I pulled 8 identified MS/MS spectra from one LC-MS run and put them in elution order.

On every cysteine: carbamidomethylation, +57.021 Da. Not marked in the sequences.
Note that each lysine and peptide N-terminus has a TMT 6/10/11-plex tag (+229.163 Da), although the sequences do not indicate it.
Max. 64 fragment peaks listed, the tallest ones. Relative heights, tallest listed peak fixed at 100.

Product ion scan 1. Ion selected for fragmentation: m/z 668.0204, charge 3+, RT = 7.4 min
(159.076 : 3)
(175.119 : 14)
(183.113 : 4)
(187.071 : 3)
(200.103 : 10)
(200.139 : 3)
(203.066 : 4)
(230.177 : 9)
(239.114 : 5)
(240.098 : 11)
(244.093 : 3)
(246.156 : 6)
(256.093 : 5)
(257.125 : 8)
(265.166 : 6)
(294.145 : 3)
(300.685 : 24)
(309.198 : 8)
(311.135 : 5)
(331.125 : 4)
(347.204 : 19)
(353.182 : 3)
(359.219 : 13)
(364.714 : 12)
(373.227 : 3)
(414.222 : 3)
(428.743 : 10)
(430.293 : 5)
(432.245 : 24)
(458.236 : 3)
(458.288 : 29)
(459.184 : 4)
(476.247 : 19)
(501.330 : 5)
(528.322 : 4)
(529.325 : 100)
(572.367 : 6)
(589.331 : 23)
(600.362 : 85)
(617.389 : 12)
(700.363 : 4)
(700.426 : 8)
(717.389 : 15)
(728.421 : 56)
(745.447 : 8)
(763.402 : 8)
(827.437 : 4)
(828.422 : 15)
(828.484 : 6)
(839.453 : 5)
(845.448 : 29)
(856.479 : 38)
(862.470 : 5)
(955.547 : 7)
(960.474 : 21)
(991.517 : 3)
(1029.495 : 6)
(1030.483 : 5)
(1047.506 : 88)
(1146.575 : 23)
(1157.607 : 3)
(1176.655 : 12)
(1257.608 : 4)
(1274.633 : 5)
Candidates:
#1 EVAAQQVSDQQLETAR (confidence 99%)
What each peak is: y9 1047.506 | b4 600.362 | b5 728.421 | b6 856.479 | y7 845.448 | y5 589.331 | y10 1146.575 | y8 960.474 | y3 347.204 | y4 476.247 | y6 717.389 | y7-NH3 828.422 | y1 175.119 | internal AQ 200.103 | internal QQ 257.125 | b7 955.547 | y2 246.156 | y9-H2O 1029.495 | y11 1274.633 | b6-NH3 839.453 | y9-NH3 1030.483 | y6-NH3 700.363 | y11-NH3 1257.608 | internal SDQ 331.125 | internal SDQQ 459.184 | internal SD 203.066 | y7-H2O 827.437 | internal DQ 244.093 | y4-H2O 458.236 | b9 1157.607 | y7-H2O++ 414.222

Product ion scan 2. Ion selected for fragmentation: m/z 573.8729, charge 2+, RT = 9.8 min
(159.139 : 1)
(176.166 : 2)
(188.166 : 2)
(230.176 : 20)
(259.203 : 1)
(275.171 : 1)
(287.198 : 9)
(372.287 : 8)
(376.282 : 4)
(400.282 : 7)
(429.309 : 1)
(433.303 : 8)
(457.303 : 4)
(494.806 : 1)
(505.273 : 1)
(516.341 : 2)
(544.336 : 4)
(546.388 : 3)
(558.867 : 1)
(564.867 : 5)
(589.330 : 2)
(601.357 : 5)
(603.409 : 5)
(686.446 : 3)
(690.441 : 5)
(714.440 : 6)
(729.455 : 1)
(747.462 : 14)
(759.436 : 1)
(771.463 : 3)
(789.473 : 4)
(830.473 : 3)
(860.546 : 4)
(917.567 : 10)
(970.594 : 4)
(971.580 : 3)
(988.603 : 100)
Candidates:
#1 GIGSGLGK (confidence 99%)
What each peak is: y6 747.462 | b1 287.198 | y2 433.303 | a2 372.287 | b2 400.282 | b6 714.440 | prec-H2O++ 564.867 | y4 603.409 | b5 601.357 | y5 690.441 | y1 376.282 | y7 860.546 | b4 544.336 | b3 457.303 | a6 686.446 | b7 771.463 | y3 546.388 | a4 516.341 | a1 259.203 | a3 429.309 | y6-H2O 729.455

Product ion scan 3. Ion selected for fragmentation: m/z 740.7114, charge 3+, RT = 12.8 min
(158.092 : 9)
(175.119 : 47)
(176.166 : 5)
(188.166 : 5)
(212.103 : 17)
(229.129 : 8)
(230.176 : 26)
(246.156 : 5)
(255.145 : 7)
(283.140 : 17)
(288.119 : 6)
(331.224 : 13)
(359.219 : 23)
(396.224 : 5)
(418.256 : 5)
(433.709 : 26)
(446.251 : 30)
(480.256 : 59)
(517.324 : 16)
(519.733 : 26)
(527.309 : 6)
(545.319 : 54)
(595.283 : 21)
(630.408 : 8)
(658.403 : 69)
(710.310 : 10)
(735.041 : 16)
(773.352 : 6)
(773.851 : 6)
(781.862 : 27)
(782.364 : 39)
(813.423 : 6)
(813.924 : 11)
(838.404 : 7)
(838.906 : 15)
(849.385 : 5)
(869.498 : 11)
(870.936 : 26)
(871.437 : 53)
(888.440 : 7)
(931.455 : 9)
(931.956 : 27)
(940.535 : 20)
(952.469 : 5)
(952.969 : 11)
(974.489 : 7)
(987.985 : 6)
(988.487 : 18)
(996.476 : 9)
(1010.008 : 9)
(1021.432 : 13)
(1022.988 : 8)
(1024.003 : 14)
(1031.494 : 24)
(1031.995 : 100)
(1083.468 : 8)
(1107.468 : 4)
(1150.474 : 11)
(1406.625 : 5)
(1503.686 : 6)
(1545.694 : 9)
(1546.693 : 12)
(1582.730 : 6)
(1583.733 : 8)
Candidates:
#1 ESVLPGGAIEGDRDDYAAR (confidence 99%)
What each peak is: b4 658.403 | y4 480.256 | b15++ iso1 871.437 | y1 175.119 | y15++ iso1 782.364 | y15++ 781.862 | b15++ 870.936 | y9++ 519.733 | y7++ 433.709 | y5 595.283 | b8 940.535 | internal PGGA 283.140 | internal PGG 212.103 | y16++ iso1 838.906 | y9-NH3 1021.432 | y15-NH3 iso1 1546.693 | b16++ iso1 952.969 | b7 869.498 | b14++ iso1 813.924 | y10-NH3 1150.474 | y6 710.310 | y18++ 931.455 | y1-NH3 158.092 | y15-NH3 1545.694 | y2-NH3 229.129 | y16++ 838.404 | y15-NH3++ iso1 773.851 | b14++ 813.423 | y15-NH3++ 773.352 | b17++ 987.985 | y7-NH3 849.385 | b16++ 952.469 | internal PGGAI 396.224 | y2 246.156

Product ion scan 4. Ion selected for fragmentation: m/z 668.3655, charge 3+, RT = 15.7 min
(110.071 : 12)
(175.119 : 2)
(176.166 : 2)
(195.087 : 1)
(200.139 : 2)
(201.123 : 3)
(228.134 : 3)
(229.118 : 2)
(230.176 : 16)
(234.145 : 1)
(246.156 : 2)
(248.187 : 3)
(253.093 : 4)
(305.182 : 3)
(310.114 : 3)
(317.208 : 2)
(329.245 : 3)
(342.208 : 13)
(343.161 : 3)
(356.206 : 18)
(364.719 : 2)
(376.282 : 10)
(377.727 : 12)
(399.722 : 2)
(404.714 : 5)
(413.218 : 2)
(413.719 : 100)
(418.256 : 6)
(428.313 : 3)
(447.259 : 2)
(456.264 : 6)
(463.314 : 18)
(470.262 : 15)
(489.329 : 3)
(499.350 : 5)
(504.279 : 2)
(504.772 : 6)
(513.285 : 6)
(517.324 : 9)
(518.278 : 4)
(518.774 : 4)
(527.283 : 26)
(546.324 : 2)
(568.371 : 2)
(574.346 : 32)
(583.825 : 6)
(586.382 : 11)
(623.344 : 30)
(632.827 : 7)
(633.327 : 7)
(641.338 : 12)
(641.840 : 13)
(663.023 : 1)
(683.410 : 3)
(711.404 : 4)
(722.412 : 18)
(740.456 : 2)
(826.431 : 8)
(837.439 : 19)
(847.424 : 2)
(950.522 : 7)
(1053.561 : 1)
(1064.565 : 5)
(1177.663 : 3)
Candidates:
#1 STVGHDLNLDVCSK (confidence 99%)
What each peak is: b6++ 413.719 | b4 574.346 | y3 623.344 | b8++ 527.283 | y5 837.439 | b5++ 356.206 | y2 463.314 | y4 722.412 | b7++ 470.262 | b10++ iso1 641.840 | H immonium 110.071 | b10++ 641.338 | y1 376.282 | b3 517.324 | b6 826.431 | b10-NH3++ iso1 633.327 | y6 950.522 | b10-NH3++ 632.827 | b2 418.256 | b9++ 583.825 | y7 1064.565 | b6-H2O++ 404.714 | b5 711.404 | internal HD 253.093 | b8-NH3++ 518.774 | b8-H2O++ 518.278 | internal GHD 310.114 | internal LN 228.134 | a3 489.329 | a5 683.410 | y8 1177.663 | internal TV 201.123 | b1 317.208 | internal DL 229.118 | internal LN-CO 200.139 | internal GH 195.087 | b8 1053.561

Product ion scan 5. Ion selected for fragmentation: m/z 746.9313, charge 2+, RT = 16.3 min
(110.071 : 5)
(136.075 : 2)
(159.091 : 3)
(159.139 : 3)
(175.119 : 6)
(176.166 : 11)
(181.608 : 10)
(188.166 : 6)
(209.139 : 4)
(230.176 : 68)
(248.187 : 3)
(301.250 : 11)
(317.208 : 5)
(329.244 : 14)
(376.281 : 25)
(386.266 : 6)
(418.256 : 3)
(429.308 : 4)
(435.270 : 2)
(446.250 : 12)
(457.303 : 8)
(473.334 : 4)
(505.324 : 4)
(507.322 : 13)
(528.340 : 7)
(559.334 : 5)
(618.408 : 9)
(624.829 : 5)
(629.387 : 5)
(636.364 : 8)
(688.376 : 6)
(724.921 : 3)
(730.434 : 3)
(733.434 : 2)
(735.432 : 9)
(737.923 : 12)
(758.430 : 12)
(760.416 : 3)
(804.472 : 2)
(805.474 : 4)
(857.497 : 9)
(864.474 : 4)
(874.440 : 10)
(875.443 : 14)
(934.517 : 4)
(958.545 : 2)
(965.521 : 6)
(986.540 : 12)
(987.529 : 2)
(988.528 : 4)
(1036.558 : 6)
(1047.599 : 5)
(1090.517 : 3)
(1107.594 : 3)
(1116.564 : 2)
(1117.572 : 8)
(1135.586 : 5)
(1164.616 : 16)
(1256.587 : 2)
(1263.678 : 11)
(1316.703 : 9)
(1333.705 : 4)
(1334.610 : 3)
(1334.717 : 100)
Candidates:
#1 VGAATEVEMK (confidence 99%)
What each peak is: y1 376.281 | y9 1164.616 | b1 329.244 | y2 507.322 | prec-H2O++ 737.923 | b6 758.430 | b8 986.540 | a1 301.250 | b7 857.497 | y4 735.432 | b9 1117.572 | y3 636.364 | b3 457.303 | b4 528.340 | y6 965.521 | y7 1036.558 | b2 386.266 | b5 629.387 | a3 429.308 | y5 864.474 | y8 1107.594 | a6 730.434 | a8 958.545

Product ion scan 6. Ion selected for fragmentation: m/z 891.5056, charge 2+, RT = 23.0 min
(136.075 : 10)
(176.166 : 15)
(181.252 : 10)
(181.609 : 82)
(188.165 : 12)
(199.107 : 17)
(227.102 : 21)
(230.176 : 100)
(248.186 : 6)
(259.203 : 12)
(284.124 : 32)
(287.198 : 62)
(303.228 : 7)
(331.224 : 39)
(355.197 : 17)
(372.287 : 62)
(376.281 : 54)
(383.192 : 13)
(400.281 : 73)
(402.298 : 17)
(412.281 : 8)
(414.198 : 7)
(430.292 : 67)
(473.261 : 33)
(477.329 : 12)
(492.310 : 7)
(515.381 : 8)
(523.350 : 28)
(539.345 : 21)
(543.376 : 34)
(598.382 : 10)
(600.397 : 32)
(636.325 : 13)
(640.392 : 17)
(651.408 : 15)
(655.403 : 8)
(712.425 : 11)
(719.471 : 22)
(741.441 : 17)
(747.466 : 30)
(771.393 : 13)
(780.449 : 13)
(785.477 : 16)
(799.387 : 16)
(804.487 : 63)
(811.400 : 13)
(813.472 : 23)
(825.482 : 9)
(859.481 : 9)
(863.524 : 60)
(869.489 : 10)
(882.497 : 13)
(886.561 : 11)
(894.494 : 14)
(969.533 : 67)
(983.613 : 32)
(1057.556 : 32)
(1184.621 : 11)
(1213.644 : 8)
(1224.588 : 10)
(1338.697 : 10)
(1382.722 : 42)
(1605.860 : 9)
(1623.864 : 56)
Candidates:
#1 AGDYYPPALQTK (confidence 90%)
What each peak is: y1 376.281 | b3 473.261 | y7 983.613 | b5 799.387 | prec-H2O++ 882.497 | b4 636.325 | a5 771.393 | y2 477.329 | y6 886.561 | Y immonium 136.075 | y7++ 492.310

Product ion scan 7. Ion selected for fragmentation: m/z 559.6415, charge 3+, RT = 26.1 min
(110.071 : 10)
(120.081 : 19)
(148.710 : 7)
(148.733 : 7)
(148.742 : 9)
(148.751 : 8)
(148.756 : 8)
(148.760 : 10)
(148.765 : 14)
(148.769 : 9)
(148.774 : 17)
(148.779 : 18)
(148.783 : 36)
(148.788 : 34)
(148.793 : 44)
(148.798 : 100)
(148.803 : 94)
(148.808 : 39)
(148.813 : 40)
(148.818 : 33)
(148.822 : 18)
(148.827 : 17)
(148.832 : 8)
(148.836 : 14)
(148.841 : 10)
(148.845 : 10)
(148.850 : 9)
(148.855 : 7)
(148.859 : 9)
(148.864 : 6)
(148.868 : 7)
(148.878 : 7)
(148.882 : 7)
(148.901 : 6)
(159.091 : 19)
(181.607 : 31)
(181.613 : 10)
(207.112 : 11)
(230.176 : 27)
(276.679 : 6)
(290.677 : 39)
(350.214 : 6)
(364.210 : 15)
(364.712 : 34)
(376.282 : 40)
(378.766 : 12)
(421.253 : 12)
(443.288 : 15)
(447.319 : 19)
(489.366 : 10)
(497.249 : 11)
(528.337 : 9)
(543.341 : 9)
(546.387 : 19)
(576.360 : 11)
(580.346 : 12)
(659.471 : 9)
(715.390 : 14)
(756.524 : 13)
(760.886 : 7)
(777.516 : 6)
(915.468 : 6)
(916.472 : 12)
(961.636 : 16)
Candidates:
#1 ALEGDAEWEAK (confidence 90%)
What each peak is: y1 376.282 | y2 447.319 | W immonium 159.091 | b5 715.390 | y3 576.360 | b3 543.341 | b7 915.468

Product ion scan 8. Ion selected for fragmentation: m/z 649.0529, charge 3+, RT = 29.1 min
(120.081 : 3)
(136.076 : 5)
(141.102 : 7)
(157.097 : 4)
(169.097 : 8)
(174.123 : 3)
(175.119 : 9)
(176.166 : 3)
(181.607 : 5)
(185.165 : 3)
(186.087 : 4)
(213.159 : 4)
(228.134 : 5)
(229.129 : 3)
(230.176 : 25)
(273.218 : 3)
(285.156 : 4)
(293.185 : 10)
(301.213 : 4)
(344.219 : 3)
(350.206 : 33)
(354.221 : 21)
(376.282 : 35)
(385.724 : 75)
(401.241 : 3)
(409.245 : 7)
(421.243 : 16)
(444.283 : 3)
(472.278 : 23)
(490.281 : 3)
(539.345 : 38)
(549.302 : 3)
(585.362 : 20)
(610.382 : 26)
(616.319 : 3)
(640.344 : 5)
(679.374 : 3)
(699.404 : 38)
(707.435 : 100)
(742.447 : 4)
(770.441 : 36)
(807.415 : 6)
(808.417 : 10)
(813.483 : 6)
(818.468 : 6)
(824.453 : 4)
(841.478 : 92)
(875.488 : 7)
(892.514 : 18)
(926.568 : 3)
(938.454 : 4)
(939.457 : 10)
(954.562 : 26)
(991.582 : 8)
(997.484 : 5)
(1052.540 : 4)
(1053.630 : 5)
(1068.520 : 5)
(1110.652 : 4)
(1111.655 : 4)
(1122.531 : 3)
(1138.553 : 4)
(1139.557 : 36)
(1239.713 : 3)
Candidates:
#1 NGALNAAIVGQPAYK (confidence 99%)
What each peak is: y4 707.435 | b7 841.478 | b5 699.404 | y2 539.345 | b6 770.441 | y1 376.282 | b8 954.562 | y3 610.382 | b3 472.278 | y4++ 354.221 | b4 585.362 | y6 892.514 | internal PA 169.097 | y7 991.582 | y6-NH3 875.488 | internal PA-CO 141.102 | y5-NH3 818.468 | a7 813.483 | internal LN 228.134 | b9 1053.630 | Y immonium 136.076 | internal NA 186.087 | internal VGQ 285.156 | a6 742.447 | b10 iso1 1111.655 | internal IV 213.159 | b10 1110.652 | internal VG 157.097 | b7-NH3 824.453 | b2 401.241 | internal IV-CO 185.165 | a8 926.568 | b1 344.219 | a3 444.283

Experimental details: This sample is of Escherichia coli origin. Experimental condition: strain: DH5-alpha; material: cell lysate digest; medium: LB broth. Digestion protease: trypsin. MS instrument: Orbitrap Fusion | fragmentation: HCD.